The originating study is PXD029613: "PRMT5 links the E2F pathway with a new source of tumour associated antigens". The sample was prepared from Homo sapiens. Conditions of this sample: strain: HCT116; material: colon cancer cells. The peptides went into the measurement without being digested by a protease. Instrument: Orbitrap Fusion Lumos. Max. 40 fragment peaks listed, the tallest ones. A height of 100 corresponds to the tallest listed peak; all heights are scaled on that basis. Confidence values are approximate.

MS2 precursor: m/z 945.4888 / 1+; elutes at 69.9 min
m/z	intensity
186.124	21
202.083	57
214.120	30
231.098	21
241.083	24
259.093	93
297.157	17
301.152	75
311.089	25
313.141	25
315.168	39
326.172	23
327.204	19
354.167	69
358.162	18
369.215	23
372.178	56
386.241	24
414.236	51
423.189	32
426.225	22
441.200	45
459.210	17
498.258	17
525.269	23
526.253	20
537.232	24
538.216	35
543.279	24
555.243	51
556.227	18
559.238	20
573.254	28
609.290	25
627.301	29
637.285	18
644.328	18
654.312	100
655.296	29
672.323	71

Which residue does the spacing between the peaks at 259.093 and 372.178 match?
The distance between the peaks is 113.085, which fits the residue mass of leucine or isoleucine (L/I), 113.084.

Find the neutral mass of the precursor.
A neutral mass of 944.482 Da follows from (m/z − 1.00728) × 1.

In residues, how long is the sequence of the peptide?
The peptide is 9 residues long.

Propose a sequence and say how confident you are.
EELSNVLAA [0.99]

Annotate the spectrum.
| m/z | ion |
|---|---|
| 259.093 | b2 |
| 372.178 | b3 |
| 459.210 | b4 |
| 573.254 | b5 |
| 672.323 | b6 |
| 441.200 | b4-H2O |
| 555.243 | b5-H2O |
| 556.227 | b5-NH3 |
| 654.312 | b6-H2O |
| 655.296 | b6-NH3 |
| 231.098 | a2 |
| 644.328 | a6 |
| 297.157 | LSN-H2O internal |
| 301.152 | SNV internal |
| 315.168 | LSN internal |
| 327.204 | NVL internal |
| 414.236 | LSNV internal |

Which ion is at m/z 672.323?
m/z 672.323: b6, the first 6 residues (EELSNV), charge 1+.

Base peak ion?
Peak m/z 654.312 -> b6-H2O: the first 6 residues (EELSNV), charge 1+ after loss of water.

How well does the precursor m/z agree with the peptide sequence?
The theoretical value, m/z 945.4888, yields a relative error of +0.1 ppm.